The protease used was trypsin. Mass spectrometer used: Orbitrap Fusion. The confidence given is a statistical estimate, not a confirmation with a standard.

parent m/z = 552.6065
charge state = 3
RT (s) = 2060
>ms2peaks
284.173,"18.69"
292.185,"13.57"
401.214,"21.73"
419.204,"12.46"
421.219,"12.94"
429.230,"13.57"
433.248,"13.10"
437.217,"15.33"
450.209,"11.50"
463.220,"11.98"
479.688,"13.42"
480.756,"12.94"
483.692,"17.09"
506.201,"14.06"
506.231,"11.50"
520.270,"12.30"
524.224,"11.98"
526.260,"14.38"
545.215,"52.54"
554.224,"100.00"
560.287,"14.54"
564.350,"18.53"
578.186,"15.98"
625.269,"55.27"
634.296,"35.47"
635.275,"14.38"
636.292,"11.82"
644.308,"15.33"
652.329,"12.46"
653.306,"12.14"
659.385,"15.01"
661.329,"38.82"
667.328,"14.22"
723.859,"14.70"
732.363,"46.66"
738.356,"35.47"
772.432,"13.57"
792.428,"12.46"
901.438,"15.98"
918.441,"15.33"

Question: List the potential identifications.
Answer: NHPEFIWATFEHK
Est. probability: 90%
Lower-ranked matches: none

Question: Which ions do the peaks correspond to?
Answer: y2 284.173, y4 560.287, y5 661.329, y6 732.363, y7 918.441, b5 625.269, b6 738.356, y5-NH3 644.308

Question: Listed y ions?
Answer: y2, y4, y5, y6 and y7.

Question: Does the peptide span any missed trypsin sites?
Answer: Zero.